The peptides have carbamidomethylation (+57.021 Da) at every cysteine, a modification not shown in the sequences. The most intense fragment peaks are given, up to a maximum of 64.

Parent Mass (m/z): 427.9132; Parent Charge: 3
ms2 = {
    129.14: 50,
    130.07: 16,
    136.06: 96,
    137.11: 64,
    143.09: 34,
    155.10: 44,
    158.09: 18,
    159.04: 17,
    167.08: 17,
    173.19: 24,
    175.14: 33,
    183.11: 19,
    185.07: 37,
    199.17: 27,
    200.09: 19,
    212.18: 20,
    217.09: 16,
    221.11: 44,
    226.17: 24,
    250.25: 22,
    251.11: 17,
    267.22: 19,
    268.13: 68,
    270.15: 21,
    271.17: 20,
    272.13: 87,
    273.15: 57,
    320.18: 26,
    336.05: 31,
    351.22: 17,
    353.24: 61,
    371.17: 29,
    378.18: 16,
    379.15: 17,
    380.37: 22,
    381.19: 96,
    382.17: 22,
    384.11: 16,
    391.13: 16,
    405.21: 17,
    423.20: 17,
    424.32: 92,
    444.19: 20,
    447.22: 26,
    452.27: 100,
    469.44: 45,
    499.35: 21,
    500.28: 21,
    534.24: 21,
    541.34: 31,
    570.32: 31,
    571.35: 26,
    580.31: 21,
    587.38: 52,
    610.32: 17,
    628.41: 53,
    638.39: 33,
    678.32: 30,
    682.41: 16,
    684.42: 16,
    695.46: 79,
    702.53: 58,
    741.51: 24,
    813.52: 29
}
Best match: R[+10.0083]TIAQDYGVLK[+8.0142] - 0.99
Calculated mass: 1280.7208 Da | Share of listed intensity explained: 33% | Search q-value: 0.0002 | From protein: Peroxiredoxin-1 (PRDX1, Q06830) | Position in protein: 110-120 | Order not shown by the fragments: R1-I3, G8-L10
Ions assigned:
  452.27 b4
  381.19 b3
  136.06 imm Y
  424.32 y4
  695.46 b6
  268.13 b2 or y2
  353.24 a3
  587.38 y5
  155.10 y1
  382.17 b3 13C
  580.31 b5

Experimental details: Biological source: Homo sapiens. Sample conditions: strain: HEK293 Flp-In T-REx; material: whole cell lysate; medium: SILAC DMEM high glucose with 10% dialyzed FBS; time: 72 h after siRNA transfection; silac mix: TRABD siRNA versus non-targeting siRNA. Digestion enzyme: trypsin. Spectra from Orbitrap Ascend, fragmentation method HCD. Fragments were measured at unit resolution, so match them within 0.5 m/z.